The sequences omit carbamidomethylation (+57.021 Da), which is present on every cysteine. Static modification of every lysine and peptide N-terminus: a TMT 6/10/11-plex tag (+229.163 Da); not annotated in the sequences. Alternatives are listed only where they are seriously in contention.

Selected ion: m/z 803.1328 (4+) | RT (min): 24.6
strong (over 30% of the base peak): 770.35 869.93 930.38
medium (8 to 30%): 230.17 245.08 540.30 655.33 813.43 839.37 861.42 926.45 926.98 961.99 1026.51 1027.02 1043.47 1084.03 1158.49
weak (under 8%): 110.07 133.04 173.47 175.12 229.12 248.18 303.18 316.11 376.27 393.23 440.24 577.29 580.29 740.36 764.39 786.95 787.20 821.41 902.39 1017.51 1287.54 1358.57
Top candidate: YFDDCLDEALPNKEDWYHHQR (confident, 99%)
PTMs: only the fixed ones | Chemical formula: C138[13C]8H207N35[15N]2O43S | Calculated monoisotopic mass: 3208.5078 Da | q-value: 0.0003 | Organism: Chaetomium thermophilum | Neutral mass: 3208.502 Da | Order taken from the database: K13-W16
Fragment matches: Imm-H = 110.07; Imm-C(cam) = 133.04; y1 = 175.12; internal LD = 229.12; cleaved tag = 230.17; internal DE = 245.08; y2 = 303.18; internal DEA = 316.11; b1 = 393.23; y3 = 440.24; b2 = 540.30; y4 = 577.29; y11^3 = 580.29; b3 = 655.33; y5 = 740.36; y9^2 = 764.39; b4 = 770.35; internal PNKED = 813.43; y10^2 = 821.41; y11-NH3^2 = 861.42; y11^2 = 869.93; a5 = 902.39; b5 = 930.38; y13^2 = 961.99; y14-H2O^2 = 1017.51; y14^2 = 1026.51; y14^2 isotope = 1027.02; b6 = 1043.47; y15^2 = 1084.03; b7 = 1158.49; b8 = 1287.54; b9 = 1358.57

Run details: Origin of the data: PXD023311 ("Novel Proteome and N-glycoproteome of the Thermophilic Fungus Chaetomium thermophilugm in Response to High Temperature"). The biological source of the sample is Thermochaetoides thermophila. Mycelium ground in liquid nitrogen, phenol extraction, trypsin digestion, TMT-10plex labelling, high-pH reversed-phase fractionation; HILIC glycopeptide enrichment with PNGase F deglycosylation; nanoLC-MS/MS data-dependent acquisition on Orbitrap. Sample details: strain: CGMCC 3.17990; material: mycelium; medium: CCM medium; time: 3 days growth; temperature: 30, 50 and 55 °C mixed in one TMT set; fraction: 11. Enzymatic digestion was performed using trypsin. Mass spectrometer: Q Exactive Plus. Fragmentation method: HCD.